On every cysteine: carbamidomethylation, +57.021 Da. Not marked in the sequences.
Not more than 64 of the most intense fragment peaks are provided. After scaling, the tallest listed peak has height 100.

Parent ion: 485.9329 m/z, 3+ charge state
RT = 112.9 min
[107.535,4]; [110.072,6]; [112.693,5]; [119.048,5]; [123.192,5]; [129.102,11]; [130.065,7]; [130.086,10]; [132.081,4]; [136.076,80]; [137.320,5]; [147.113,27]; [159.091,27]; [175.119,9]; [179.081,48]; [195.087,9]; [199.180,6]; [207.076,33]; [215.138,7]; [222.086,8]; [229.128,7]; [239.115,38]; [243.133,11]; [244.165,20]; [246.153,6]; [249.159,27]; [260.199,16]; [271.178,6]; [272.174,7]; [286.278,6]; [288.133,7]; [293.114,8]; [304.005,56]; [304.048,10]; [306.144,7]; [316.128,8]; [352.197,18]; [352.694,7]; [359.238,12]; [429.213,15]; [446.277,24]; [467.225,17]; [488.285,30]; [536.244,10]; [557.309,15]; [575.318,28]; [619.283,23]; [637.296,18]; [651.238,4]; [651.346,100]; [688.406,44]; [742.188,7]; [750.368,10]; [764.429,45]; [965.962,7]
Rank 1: THIDSTLLEWLK
Posterior probability: 99%
Mods: none; Chemical formula: C67H106N16O20; Explained intensity: 33%; Backbone bonds with an ion: 8 of 11; Taxon: Helicobacter cinaedi; Neutral mass: 1454.777 Da; Order not shown by the fragments: T1-H2, S5-L7
Assigned peaks:
[107.535,4] ?; [110.072,6] H immonium; [112.693,5] ?; [119.048,5] ?; [123.192,5] ?; [129.102,11] y1-H2O; [130.065,7] ?; [130.086,10] y1-NH3; [132.081,4] ?; [136.076,80] ?; [137.320,5] ?; [147.113,27] y1; [159.091,27] W immonium; [175.119,9] ?; [179.081,48] ?; [195.087,9] ?; [199.180,6] ?; [207.076,33] ?; [215.138,7] ?; [222.086,8] ?; [229.128,7] ?; [239.115,38] b2; [243.133,11] ?; [244.165,20] ?; [246.153,6] ?; [249.159,27] ?; [260.199,16] y2; [271.178,6] ?; [272.174,7] ?; [286.278,6] ?; [288.133,7] ?; [293.114,8] ?; [304.005,56] ?; [304.048,10] ?; [306.144,7] ?; [316.128,8] ?; [352.197,18] b3; [352.694,7] ?; [359.238,12] ?; [429.213,15] internal LEW; [446.277,24] y3; [467.225,17] b4; [488.285,30] ?; [536.244,10] b5-H2O; [557.309,15] y4-H2O; [575.318,28] y4; [619.283,23] ?; [637.296,18] b6-H2O; [651.238,4] ?; [651.346,100] ?; [688.406,44] y5; [742.188,7] ?; [750.368,10] ?; [764.429,45] ?; [965.962,7] ?

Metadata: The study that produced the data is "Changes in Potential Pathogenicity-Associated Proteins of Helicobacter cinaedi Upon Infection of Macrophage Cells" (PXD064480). Organism of origin: Helicobacter cinaedi CCUG 18818 = ATCC BAA-847. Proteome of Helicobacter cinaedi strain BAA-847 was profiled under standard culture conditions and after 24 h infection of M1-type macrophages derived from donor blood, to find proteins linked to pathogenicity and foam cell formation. The sample: strain: ATCC BAA-847. Protease for the digest: trypsin. Recorded on Q Exactive HF.